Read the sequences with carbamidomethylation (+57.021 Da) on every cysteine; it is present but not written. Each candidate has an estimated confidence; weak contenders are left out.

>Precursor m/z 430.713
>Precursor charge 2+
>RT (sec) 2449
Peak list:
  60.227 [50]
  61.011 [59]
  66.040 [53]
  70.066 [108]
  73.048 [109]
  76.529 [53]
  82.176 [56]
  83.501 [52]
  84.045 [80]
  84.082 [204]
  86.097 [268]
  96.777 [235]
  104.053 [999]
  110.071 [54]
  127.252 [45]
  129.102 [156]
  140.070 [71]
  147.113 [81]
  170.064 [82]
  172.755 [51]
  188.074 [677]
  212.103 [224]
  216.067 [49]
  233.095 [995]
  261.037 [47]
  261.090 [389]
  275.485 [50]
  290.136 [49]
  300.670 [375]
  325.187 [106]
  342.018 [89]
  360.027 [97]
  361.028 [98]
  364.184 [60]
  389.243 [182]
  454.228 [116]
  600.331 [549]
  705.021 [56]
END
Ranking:
  MEPNIEK (60%)
Interpreted peaks: 70.066 Imm-P, 84.045 Imm-E-H2O, 84.082 Imm-K-NH3, 86.097 Imm-L/I, 104.053 Imm-M, 129.102 y1-H2O, 147.113 y1, 212.103 int PN, 233.095 a2, 261.090 b2, 300.670 y5++, 325.187 int PNI, 389.243 y3, 454.228 int EPNI, 600.331 y5

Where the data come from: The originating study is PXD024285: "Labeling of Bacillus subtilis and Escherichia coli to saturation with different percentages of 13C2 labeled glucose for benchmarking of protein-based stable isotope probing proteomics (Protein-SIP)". The study's record names Escherichia coli and Bacillus subtilis subsp. subtilis 6051-HGW. Conditions of this sample: strain: ATCC 6051; material: cells; medium: Bacillus minimal medium with glucose; treatment: glucose-2-13C labeling; dose: 0% 13C2 glucose (natural abundance). The protease used was trypsin. MS/MS on Q Exactive Plus, fragmentation by HCD.